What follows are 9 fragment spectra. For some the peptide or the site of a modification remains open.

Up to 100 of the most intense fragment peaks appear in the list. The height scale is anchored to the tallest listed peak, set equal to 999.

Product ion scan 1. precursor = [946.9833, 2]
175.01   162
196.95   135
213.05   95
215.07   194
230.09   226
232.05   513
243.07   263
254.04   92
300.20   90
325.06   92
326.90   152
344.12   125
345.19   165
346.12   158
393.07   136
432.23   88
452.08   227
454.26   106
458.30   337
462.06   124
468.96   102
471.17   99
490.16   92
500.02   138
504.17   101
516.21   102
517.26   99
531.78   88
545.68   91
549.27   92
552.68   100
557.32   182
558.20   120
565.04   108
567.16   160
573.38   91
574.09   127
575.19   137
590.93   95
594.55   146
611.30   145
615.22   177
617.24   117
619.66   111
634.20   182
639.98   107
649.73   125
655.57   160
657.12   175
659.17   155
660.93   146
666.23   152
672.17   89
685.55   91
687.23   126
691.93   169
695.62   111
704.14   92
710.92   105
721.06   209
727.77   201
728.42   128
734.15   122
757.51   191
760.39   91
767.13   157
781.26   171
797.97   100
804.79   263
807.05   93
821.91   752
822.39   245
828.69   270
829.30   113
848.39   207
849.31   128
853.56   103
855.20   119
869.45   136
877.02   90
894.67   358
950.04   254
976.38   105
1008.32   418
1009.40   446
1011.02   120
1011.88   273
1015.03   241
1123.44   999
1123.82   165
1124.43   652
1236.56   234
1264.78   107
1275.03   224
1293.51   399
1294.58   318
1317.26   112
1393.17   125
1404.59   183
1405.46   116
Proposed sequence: not identified

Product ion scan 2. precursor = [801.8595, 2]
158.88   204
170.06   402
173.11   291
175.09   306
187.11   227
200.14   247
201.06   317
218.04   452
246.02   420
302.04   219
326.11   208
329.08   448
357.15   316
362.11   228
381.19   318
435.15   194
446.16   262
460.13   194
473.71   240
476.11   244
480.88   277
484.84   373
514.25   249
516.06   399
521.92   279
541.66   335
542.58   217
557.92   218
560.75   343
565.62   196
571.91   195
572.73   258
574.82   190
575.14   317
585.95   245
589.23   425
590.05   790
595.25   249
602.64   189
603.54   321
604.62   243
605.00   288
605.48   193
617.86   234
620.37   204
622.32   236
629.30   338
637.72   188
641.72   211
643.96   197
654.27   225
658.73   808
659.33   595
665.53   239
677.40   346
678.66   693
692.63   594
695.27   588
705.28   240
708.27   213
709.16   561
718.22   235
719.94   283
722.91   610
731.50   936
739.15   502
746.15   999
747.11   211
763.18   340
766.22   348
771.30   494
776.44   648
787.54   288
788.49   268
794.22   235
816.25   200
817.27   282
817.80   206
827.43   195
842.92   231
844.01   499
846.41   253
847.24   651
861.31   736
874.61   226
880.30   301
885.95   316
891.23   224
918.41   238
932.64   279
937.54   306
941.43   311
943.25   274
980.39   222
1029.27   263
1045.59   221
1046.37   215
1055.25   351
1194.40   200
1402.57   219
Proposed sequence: none found

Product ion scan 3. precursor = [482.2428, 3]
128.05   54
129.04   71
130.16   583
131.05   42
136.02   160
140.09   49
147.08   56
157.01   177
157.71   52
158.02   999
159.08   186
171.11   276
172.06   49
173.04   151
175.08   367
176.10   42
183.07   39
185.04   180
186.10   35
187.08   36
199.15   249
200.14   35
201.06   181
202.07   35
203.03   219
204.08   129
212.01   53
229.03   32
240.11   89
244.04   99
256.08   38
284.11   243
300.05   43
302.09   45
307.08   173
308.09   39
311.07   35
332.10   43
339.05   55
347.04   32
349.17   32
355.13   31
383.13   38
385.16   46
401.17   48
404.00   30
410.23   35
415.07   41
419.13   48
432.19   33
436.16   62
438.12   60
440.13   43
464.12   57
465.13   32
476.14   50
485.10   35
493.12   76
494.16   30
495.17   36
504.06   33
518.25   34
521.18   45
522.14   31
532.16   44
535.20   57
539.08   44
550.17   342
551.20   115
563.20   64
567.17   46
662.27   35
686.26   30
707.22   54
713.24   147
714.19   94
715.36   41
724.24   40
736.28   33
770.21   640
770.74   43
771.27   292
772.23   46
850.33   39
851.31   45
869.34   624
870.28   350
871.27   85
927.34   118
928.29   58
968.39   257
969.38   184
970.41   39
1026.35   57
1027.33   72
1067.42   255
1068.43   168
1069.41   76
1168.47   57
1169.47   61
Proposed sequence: unidentified

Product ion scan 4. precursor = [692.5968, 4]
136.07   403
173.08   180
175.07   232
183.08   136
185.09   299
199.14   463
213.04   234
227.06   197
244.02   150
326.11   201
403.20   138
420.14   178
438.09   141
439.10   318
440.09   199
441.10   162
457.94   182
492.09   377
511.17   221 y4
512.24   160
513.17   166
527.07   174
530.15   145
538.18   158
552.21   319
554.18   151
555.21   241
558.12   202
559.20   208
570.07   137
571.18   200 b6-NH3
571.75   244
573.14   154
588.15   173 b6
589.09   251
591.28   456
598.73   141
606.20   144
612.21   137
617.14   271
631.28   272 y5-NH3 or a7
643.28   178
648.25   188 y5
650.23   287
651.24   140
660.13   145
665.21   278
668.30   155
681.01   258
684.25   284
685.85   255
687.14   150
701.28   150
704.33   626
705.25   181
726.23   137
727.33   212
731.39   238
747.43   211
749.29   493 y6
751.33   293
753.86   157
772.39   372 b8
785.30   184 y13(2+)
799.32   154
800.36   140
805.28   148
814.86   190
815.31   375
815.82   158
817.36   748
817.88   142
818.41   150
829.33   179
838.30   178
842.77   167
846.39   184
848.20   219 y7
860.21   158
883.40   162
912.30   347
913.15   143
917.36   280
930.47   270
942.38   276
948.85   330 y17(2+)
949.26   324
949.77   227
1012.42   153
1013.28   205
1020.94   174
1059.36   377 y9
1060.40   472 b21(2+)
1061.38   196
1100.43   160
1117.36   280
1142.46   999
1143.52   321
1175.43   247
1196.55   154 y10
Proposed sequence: SGESNLALVGGVNLM(+15.99)LHPNVTHGFC(+57.02)K
Reliability: probable
Precursor error: -0.0 ppm

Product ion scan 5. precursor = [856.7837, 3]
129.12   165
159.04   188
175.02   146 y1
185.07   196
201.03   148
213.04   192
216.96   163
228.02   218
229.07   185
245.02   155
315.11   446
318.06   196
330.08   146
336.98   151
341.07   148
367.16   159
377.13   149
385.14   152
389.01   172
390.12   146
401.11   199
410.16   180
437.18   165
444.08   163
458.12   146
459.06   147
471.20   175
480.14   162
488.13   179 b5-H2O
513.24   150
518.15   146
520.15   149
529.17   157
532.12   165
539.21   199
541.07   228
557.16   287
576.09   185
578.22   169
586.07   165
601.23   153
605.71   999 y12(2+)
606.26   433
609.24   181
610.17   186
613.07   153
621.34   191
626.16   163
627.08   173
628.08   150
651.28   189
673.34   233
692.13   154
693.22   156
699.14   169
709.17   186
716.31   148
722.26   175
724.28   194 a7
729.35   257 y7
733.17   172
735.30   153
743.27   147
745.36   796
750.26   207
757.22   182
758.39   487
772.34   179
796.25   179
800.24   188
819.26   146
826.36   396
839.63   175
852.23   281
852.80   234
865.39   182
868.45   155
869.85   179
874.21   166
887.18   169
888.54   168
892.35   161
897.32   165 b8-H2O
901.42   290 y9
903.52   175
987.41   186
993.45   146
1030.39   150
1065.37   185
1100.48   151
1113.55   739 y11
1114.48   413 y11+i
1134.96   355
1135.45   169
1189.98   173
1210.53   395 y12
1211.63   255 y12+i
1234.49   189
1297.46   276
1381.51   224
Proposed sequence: YTSPGFVYSVGISPPDTASVLAAIR
Reliability: uncertain

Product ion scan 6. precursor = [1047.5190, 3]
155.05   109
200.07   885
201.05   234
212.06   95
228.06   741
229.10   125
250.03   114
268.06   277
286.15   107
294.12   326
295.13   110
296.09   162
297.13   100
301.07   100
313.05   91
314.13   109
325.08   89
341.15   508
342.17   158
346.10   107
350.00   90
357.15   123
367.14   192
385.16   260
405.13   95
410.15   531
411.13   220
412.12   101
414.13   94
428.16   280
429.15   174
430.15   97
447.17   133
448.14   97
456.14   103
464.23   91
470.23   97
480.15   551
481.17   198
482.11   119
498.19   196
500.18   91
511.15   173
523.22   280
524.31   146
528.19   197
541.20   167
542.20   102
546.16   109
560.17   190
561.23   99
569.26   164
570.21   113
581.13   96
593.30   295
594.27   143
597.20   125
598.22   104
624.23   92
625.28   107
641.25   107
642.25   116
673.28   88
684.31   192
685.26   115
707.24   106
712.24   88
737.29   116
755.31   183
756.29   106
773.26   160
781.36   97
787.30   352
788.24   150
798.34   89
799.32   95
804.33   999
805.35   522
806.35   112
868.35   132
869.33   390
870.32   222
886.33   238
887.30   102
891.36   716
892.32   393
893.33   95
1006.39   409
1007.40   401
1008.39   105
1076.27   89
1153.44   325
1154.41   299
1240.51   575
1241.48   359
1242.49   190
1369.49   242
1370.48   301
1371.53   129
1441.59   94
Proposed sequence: no confident match

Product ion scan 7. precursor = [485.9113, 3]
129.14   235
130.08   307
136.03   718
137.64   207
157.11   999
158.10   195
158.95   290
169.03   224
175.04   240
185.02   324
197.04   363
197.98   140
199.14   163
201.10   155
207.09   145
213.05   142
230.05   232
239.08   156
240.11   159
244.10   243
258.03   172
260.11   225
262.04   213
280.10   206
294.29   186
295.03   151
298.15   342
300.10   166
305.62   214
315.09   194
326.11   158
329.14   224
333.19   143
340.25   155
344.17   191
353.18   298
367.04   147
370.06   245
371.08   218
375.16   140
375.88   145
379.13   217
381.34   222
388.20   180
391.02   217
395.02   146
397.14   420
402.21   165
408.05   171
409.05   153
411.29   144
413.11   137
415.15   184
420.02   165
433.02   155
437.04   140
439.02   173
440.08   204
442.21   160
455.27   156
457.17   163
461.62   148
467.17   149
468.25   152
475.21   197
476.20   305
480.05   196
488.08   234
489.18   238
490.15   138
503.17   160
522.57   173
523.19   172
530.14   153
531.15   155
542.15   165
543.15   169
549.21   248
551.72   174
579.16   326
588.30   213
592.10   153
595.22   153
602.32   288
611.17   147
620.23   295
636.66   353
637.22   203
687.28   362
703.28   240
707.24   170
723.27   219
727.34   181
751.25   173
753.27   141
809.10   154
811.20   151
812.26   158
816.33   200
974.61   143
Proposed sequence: unassigned

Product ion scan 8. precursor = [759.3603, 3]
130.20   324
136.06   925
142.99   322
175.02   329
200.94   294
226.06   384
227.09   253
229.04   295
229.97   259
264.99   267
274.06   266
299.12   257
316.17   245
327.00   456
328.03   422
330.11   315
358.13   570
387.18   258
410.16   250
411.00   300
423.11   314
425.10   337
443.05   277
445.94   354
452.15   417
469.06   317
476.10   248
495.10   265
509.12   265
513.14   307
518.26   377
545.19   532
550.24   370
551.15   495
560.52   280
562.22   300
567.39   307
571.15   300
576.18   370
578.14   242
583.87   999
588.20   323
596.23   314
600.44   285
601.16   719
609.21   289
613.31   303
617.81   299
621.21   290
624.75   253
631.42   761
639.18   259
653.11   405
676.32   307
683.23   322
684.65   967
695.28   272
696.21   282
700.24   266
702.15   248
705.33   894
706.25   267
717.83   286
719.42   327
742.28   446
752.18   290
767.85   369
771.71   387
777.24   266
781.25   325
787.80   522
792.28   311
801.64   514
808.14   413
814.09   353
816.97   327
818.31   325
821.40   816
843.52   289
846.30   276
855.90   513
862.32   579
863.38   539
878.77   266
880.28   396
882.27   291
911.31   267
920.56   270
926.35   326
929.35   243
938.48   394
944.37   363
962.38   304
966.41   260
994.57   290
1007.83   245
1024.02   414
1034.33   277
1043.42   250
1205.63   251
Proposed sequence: not identified

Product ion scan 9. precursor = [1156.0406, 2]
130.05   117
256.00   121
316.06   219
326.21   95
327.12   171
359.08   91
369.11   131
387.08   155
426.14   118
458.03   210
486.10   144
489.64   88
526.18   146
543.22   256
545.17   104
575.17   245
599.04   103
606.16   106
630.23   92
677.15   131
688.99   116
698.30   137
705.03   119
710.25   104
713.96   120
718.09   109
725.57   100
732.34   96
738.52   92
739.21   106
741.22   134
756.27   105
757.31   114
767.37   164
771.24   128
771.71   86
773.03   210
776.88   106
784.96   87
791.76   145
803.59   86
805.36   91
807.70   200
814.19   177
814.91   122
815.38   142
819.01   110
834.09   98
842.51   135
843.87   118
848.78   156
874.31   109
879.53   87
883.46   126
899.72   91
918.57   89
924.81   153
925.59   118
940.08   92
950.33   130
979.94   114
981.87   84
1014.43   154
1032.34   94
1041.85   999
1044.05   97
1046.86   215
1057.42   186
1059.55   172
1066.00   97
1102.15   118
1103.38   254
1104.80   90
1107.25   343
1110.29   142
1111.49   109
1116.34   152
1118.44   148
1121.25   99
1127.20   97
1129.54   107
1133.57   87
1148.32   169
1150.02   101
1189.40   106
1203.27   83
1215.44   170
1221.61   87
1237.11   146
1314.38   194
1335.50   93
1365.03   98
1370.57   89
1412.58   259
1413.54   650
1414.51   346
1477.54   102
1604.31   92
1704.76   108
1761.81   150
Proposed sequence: none found

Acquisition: Organism(s): Trichodesmium erythraeum IMS101. Sample details: strain: IMS101. Peptides were produced with trypsin as the protease. For these measurements the instrument was Orbitrap Fusion. Expect fragment mass errors of up to 0.5 m/z.